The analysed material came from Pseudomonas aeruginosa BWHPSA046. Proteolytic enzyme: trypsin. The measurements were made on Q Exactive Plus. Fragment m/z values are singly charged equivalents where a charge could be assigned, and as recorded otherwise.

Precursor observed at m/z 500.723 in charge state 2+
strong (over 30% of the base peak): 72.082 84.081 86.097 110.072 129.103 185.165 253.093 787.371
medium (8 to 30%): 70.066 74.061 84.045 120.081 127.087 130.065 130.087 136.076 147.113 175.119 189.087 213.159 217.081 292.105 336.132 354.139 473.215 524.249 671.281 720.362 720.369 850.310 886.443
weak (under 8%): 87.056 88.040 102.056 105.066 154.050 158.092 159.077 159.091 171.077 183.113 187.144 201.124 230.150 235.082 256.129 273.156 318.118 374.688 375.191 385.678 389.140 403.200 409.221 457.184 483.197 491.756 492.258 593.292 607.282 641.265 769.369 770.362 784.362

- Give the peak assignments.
    175.119 y1 +R
  409.221 y3 +AY
  524.249 y4 +D
  671.281 y5 +M[Oxidation]
  784.362 y6 +L
  217.081 b2 +SE
  158.092 y1-NH3
  607.282 y5-CH4SO
  720.369 y6-CH4SO
  189.087 a2
  84.045 imm(E-H2O)
  86.097 imm(L/I)
  88.040 imm(D)
  102.056 imm(E)
  136.076 imm(Y)

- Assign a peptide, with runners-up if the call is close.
  SELM[Oxidation]DAYR (almost certain)

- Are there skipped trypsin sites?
  Missed cleavages: none.

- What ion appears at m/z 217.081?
  The signal at m/z 217.081 corresponds to b2, namely the first 2 residues (SE), charge 1+.

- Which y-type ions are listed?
  y1, y3, y4, y5 and y6.